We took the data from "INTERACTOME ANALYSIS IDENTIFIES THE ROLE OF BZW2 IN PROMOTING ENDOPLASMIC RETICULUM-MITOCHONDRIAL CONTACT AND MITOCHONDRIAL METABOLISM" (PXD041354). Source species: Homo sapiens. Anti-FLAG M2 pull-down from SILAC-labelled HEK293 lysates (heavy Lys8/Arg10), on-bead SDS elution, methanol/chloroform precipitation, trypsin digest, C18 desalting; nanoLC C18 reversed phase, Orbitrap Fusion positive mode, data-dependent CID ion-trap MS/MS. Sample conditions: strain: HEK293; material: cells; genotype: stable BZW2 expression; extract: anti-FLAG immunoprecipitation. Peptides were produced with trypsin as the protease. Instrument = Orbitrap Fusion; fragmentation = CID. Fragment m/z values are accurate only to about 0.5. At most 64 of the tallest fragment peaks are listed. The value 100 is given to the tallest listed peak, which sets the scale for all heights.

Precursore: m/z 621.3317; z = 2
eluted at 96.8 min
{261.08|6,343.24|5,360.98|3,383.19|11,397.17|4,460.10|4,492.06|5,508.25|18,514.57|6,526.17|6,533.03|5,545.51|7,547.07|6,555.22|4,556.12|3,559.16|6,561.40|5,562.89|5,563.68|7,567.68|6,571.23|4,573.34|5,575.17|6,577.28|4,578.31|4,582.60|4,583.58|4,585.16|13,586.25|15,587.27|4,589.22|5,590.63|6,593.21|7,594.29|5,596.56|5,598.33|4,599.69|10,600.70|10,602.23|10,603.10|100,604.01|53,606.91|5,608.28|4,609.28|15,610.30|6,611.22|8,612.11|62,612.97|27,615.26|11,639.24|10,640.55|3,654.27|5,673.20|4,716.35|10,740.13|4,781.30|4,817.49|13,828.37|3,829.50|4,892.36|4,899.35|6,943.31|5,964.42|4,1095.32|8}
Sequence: (carb)-FSFTLPYPVK - 0.85
Mods: carbamylation on the N-terminus
Formula: C62H88N12O15
Calculated monoisotopic mass: 1240.6492 Da
Error: -0.3 ppm
Explained intensity: 51%
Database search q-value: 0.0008
Taxon: Homo sapiens
Neutral mass: 1240.649 Da
Stretches of unproven order: F1-S2, P6-Y7, P8-K10
Ion assignments:
{261.08|6 none,343.24|5 y3,360.98|3 none,383.19|11 none,397.17|4 a3,460.10|4 none,492.06|5 none,508.25|18 b4-H2O,514.57|6 none,526.17|6 b4,533.03|5 none,545.51|7 none,547.07|6 none,555.22|4 none,556.12|3 none,559.16|6 none,561.40|5 none,562.89|5 none,563.68|7 none,567.68|6 none,571.23|4 none,573.34|5 none,575.17|6 none,577.28|4 none,578.31|4 none,582.60|4 none,583.58|4 none,585.16|13 none,586.25|15 y5-NH3,587.27|4 y5-NH3 13C,589.22|5 none,590.63|6 none,593.21|7 none,594.29|5 none,596.56|5 none,598.33|4 none,599.69|10 none,600.70|10 none,602.23|10 none,603.10|100 y5,604.01|53 y5 13C,606.91|5 none,608.28|4 none,609.28|15 none,610.30|6 none,611.22|8 a5,612.11|62 p-H2O^2,612.97|27 none,615.26|11 none,639.24|10 b5,640.55|3 none,654.27|5 none,673.20|4 none,716.35|10 y6,740.13|4 none,781.30|4 none,817.49|13 y7,828.37|3 none,829.50|4 none,892.36|4 none,899.35|6 b7,943.31|5 none,964.42|4 y8,1095.32|8 none}